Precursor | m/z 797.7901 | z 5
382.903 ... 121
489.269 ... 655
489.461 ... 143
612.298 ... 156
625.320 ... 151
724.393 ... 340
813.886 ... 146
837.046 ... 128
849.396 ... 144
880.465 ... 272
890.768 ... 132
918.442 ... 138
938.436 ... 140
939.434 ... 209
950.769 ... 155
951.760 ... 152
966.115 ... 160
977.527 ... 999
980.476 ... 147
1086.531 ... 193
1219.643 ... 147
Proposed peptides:
#1 KQLSEEELEHFVSSMTHFGYEKEELPGVVSDYIK: 0.90
Mods: none
Chemical formula: C179H270N42O59S
Calculated mass: 3983.9139 Da
Matched intensity: 69%
Cleavages seen: 9 of 33
Neutral mass: 3983.914 Da
Stretches of unproven order: K1-E9, F11-T16, H17-E21, K22-E23, E24-L25, G27-V28, S30-K34
Annotation: y9++ at 489.269, b10++ at 612.298, y5 at 625.320, y6 at 724.393, b14-NH3++ at 813.886, b21+++ at 837.046, y8 at 880.465, b16++ at 938.436, y9 at 977.527, b9 at 1086.531, y11 at 1219.643

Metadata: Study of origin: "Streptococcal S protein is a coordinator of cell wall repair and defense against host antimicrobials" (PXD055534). In terms of species, the sample is from Streptococcus pneumoniae D39. The study examines how the conserved streptococcal S protein (Ess) coordinates cell wall repair and modification in Streptococcus pneumoniae. Proteins interacting with the S protein were identified by GFP-Trap pull-down of a GFP-Ess fusion strain compared with a strain expressing GFP alone as a negative control, followed by LC-MS/MS. Recorded for this sample: strain: D39; material: cell lysate; medium: C+Y medium; time: exponential phase (OD600 0.2); extract: GFP-Trap pull-down. The protease used was trypsin. These spectra were measured on Orbitrap Exploris 480.